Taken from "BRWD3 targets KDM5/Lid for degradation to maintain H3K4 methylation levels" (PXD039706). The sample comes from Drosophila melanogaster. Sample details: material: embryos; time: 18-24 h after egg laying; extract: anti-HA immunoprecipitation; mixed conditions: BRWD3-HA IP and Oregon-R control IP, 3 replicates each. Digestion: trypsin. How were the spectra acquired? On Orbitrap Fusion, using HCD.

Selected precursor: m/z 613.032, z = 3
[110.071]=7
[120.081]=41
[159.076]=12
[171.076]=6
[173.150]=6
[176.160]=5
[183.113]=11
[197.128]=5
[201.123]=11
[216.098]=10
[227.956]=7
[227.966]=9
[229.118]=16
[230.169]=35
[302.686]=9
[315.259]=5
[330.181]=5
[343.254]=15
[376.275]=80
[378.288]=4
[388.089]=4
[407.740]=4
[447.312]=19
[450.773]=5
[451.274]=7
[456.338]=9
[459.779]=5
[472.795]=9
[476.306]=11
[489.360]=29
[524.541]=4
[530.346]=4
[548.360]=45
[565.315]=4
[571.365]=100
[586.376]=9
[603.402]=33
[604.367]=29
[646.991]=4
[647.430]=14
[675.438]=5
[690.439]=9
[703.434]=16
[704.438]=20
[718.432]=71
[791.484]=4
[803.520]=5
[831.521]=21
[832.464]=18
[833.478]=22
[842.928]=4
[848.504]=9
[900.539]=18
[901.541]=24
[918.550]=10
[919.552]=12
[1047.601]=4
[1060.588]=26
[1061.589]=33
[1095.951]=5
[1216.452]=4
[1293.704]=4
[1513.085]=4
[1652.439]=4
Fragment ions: 120.08 is Imm-F | 159.08 is int. SA | 183.11 is int. LS-H2O | 201.12 is int. LS | 216.10 is int. TN | 229.12 is int. ID | 230.17 is tag ion | 315.26 is a1 | 343.25 is b1 | 376.28 is y1 | 451.27 is y7-H2O 2+ | 456.34 is b2 | 489.36 is y2 | 571.37 is b3 | 586.38 is y3-NH3 | 603.40 is y3 | 690.44 is a4 | 718.43 is b4 | 791.48 is y5 | 803.52 is a5 | 831.52 is b5 | 848.50 is y6 | 900.54 is b6-H2O | 918.55 is b6
First choice: (tmt)-LIDFLSAGSTNLK(tmt) (99%)
Modifications: a TMT 6/10/11-plex tag on the N-terminus and a TMT 6/10/11-plex tag on K13; Calculated monoisotopic mass: 1836.0762 Da; Matched intensity: 57%; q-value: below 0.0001